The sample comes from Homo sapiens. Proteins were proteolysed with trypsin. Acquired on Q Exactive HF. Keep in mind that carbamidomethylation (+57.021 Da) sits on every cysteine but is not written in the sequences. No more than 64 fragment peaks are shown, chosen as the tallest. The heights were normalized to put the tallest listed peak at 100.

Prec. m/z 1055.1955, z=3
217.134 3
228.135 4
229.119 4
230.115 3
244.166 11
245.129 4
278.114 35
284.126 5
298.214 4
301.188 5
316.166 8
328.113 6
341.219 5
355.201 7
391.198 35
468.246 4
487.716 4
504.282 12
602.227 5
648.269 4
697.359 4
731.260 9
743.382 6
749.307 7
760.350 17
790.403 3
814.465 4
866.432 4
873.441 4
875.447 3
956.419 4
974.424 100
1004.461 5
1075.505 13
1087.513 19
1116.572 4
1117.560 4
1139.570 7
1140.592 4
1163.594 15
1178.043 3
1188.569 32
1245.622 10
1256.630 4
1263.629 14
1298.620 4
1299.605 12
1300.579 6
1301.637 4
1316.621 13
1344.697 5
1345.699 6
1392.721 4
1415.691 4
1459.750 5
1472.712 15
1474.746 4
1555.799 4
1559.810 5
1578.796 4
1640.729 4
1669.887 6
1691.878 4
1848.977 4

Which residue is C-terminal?
Lysine, i.e. K.

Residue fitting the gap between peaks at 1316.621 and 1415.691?
Measured gap 99.070 versus residue mass 99.068: a match to valine (V).

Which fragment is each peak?
217.134 = int FP-CO, 228.135 = int NI, 230.115 = int QT, 244.166 = y2, 245.129 = int FP, 278.114 = b2, 316.166 = int PFA, 341.219 = int NIL, 355.201 = y3-H2O, 391.198 = b3, 487.716 = y8^2, 504.282 = b4, 602.227 = int PQTCD, 648.269 = y5, 749.307 = y6, 760.350 = int PEKEEF, 866.432 = b15-NH3^2, 956.419 = y8-H2O, 974.424 = y8, 1087.513 = y9, 1116.572 = b9, 1188.569 = y10, 1245.622 = b10-H2O, 1263.629 = b10, 1298.620 = y11-H2O, 1299.605 = y11-NH3, 1316.621 = y11, 1415.691 = y12, 1472.712 = y13, 1578.796 = b13, 1691.878 = b14

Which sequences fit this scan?
YNILPEKEEFPFALGVQTLPQTCDEPK [0.99]

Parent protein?
Alpha-2-macroglobulin (A2M, P01023), residues 1330 to 1356.

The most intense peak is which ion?
The signal at m/z 974.424 corresponds to y8, namely the last 8 residues (PQTCDEPK), charge 1+.